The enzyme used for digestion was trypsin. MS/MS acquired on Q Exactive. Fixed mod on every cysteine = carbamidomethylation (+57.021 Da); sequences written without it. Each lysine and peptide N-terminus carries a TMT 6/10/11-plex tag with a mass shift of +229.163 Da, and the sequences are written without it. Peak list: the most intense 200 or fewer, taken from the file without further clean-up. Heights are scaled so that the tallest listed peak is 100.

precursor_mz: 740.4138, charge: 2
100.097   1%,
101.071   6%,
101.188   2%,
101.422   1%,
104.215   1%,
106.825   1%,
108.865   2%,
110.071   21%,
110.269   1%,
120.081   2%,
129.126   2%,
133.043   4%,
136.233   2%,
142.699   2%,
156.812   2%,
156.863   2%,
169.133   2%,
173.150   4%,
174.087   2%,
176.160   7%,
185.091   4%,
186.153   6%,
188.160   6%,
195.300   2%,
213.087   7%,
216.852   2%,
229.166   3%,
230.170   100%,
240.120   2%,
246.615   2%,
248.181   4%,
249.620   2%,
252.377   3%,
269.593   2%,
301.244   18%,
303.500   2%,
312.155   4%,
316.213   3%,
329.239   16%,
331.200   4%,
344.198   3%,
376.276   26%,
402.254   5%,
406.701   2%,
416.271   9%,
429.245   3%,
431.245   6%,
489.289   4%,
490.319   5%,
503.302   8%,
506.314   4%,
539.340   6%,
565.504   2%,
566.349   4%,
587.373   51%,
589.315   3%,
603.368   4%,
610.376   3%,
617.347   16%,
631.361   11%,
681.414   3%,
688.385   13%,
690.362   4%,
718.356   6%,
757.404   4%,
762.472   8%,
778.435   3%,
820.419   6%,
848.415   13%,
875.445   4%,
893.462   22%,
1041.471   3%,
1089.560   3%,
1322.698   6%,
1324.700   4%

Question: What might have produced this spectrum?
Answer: VSSQFDPNK, 99%

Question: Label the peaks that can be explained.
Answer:
101.071	Imm-Q
120.081	Imm-F
129.126	tag reporter
230.170	tag ion
301.244	a1+
329.239	b1+
376.276	y1+
416.271	b2+
490.319	y2+
503.302	b3+
587.373	y3+
603.368	a4+
631.361	b4+
778.435	b5+
875.445	b6-H2O+
893.462	b6+

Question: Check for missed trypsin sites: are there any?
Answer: The peptide contains none.